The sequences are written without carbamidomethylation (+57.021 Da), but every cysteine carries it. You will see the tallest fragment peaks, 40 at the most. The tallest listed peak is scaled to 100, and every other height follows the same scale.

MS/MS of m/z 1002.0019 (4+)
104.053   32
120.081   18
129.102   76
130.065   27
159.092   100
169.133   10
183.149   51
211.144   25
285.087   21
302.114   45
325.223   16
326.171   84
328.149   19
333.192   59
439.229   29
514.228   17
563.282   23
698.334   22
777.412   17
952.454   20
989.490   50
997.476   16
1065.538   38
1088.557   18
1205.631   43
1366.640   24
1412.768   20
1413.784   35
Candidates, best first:
* KYFPETWIWDMVPLDLSGDGELPVKVPDTITEWK [90%]
PTMs: none | Calculated mass: 4003.9958 Da | Error: -4.3 ppm | Matched intensity: 82% | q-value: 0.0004 | Precursor neutral mass: 4003.978 Da
Labelled peaks: [(333.192, "y2 +WK"), (563.282, "y4 +TE"), (777.412, "y6 +TI"), (989.490, "y8 +PD"), (1088.557, "y9 +V"), (1412.768, "y12 +PVK"), (439.229, "b3 +KYF"), (952.454, "b7"), (1065.538, "b8 +I"), (1366.640, "b10 +WD"), (129.102, "y1-H2O"), (183.149, "internal PL-CO"), (211.144, "internal PL"), (302.114, "internal WD"), (325.223, "internal PVK"), (326.171, "internal PLD"), (328.149, "internal PET"), (514.228, "internal PETW"), (104.053, "imm. M"), (120.081, "imm. F"), (159.092, "imm. W")]

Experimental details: Organism of origin: Rattus norvegicus. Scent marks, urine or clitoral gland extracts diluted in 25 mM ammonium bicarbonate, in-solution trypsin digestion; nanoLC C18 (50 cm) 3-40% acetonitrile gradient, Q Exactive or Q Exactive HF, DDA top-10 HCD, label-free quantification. The sample: method: nanoLC-MS/MS, data-dependent acquisition, label-free. Enzymatic digestion was performed using trypsin.